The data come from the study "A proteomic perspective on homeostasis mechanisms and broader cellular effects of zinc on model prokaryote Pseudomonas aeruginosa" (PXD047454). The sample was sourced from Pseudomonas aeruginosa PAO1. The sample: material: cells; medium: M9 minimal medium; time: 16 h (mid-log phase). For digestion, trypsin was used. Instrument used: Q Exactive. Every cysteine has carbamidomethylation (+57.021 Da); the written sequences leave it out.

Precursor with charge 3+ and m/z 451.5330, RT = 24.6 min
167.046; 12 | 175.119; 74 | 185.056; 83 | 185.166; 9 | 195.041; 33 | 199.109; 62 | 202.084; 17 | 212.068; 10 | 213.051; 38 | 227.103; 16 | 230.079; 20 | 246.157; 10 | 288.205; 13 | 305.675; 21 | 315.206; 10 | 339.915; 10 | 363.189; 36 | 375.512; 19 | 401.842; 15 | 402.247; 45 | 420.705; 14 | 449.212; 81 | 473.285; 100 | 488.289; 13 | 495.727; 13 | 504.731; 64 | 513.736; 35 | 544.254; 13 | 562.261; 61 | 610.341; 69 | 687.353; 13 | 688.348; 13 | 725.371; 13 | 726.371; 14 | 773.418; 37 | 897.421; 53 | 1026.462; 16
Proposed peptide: DNPEGDDHANIR [almost certain, 99%]
Modifications: none | Elemental formula: C53H81N19O23 | Mass error: +1.4 ppm | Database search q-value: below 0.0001 | Neutral mass: 1351.577 Da | Order taken from the database: D1-N2
Explained peaks:
167.046; 12 ? | 175.119; 74 y1 | 185.056; 83 ? | 185.166; 9 ? | 195.041; 33 ? | 199.109; 62 int(PE-CO) | 202.084; 17 a2 | 212.068; 10 b2-H2O | 213.051; 38 b2-NH3 | 227.103; 16 int(PE) | 230.079; 20 b2 | 246.157; 10 ? | 288.205; 13 y2 | 305.675; 21 y5++ | 315.206; 10 ? | 339.915; 10 ? | 363.189; 36 y6++ | 375.512; 19 ? | 401.842; 15 ? | 402.247; 45 y3 | 420.705; 14 y7++ | 449.212; 81 y8++ | 473.285; 100 y4 | 488.289; 13 ? | 495.727; 13 ? | 504.731; 64 y9-H2O++ | 513.736; 35 y9++ | 544.254; 13 ? | 562.261; 61 y10++ | 610.341; 69 y5 | 687.353; 13 ? | 688.348; 13 ? | 725.371; 13 y6 | 726.371; 14 ? | 773.418; 37 ? | 897.421; 53 y8 | 1026.462; 16 y9